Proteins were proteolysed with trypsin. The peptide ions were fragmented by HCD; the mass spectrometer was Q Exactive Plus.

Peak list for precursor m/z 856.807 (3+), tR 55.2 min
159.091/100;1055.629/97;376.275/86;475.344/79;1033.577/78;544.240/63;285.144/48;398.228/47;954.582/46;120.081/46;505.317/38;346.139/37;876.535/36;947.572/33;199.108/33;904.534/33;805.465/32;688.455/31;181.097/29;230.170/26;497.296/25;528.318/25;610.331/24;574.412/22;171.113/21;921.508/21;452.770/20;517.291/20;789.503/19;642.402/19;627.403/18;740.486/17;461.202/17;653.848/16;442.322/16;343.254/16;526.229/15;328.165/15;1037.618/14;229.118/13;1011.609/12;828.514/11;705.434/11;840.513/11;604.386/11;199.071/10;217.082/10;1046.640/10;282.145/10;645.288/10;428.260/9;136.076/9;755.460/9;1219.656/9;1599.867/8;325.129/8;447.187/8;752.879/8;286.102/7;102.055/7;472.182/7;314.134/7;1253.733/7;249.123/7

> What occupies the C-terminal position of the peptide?
Residue: lysine (K).

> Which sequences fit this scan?
(+229.16)-VELAYVEWSSEVASTNVVK(+229.16)
Reliability: 98%
Competing matches: none

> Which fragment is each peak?
y1 376.275
y2 475.344
y3 574.412
y4 688.455
y5 789.503
y6 876.535
y7 947.572
y8 1046.640
b4 642.402
b5 805.465
b6 904.534
b7 1033.577
b8 1219.656
Imm-E 102.055
Imm-Y 136.076
Imm-W 159.091
tag ion 230.170